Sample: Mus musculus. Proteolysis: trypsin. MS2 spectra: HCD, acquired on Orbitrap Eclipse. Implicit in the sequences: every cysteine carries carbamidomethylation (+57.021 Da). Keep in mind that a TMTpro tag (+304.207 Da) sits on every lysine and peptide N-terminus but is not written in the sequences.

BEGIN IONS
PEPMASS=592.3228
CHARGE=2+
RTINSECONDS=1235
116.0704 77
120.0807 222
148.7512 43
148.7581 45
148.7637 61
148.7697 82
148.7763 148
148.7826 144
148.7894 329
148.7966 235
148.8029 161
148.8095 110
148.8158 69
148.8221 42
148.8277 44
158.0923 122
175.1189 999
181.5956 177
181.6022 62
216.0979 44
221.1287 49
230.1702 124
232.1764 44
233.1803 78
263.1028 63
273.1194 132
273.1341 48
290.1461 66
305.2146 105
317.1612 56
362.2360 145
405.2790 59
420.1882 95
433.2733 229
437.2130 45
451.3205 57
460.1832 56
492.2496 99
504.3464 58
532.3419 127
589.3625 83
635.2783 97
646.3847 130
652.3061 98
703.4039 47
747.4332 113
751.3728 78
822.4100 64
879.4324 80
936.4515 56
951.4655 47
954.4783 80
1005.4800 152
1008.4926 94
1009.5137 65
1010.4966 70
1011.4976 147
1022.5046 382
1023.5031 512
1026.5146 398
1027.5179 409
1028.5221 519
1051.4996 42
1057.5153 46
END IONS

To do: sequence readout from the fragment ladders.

Precursor at m/z 592.3228 and 2+, hence neutral mass 1182.631 Da.

Here is the y series, read from the C-terminus and starting from water plus a proton (19.018):
y1 175.1189: +156.1011 = R
y2 290.1461: +115.0272 = D
y3 437.2130: +147.0669 = F
y(n) 652.3061: +215.0931 = a gap that fits N + T, or Q + S (order open)
y(n) 751.3728: +99.0667 = V
y(n) 822.4100: +71.0372 = A
From the end of the y ladder to the whole peptide (MH+): 361.23 = G with the terminal +304.21

b series, reading in from the N-terminus, initial value a proton (1.007):
b1 362.2360: +361.2287 = G with the terminal +304.21
b2 433.2733: +71.0373 = A
b3 532.3419: +99.0686 = V
b4 589.3625: +57.0206 = G
b5 646.3847: +57.0222 = G
b6 747.4332: +101.0485 = T
The whole peptide (MH+ - H2O) lies 418.19 above the last b ion, matching a gap, not read here

Peptide matched to the spectrum: GAVGGTFDR, computed mass 1182.632 Da.

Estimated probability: 0.99
Annotated peaks: 175.1189 (y1 +R), 290.1461 (y2 +D), 437.2130 (y3 +F), 652.3061 (y6 +GGT), 751.3728 (y7 +V), 822.4100 (y8 +A), 362.2360 (b1 +G), 433.2733 (b2 +A), 532.3419 (b3 +V), 589.3625 (b4 +G), 646.3847 (b5 +G), 747.4332 (b6 +T), 158.0923 (y1-NH3), 273.1194 (y2-NH3), 420.1882 (y3-NH3), 635.2783 (y6-NH3), 405.2790 (a2), 504.3464 (a3), 216.0979 (int. GGT), 120.0807 (immonium F), 305.2146 (intact tag)